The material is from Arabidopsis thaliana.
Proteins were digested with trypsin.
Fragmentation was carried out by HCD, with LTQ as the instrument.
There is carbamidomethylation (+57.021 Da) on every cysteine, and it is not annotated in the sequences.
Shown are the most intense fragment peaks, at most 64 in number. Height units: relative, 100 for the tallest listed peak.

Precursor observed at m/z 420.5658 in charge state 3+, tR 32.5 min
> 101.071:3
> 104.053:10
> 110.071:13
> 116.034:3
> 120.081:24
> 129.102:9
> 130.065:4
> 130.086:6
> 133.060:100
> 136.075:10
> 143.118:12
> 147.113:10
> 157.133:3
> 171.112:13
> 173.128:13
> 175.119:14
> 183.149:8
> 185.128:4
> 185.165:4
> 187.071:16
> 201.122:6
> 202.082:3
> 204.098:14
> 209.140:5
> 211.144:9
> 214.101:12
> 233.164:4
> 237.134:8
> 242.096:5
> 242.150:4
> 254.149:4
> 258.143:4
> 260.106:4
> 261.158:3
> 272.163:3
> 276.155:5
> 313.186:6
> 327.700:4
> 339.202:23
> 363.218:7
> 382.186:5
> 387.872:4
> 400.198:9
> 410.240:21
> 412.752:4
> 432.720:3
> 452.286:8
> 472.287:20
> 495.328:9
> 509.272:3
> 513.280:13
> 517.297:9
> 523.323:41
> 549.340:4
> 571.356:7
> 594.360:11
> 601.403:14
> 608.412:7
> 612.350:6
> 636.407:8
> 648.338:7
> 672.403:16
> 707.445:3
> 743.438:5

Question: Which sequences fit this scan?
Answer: HVYLVMGAIEK
Probability correct: 0.99

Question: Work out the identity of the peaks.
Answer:
104.053 M immonium
110.071 H immonium
129.102 y1-H2O
130.086 y1-NH3
136.075 Y immonium
147.113 y1
209.140 a2
237.134 b2
258.143 y2-H2O
276.155 y2
382.186 b3-H2O
400.198 b3
513.280 b4
517.297 y5
612.350 b5
648.338 y6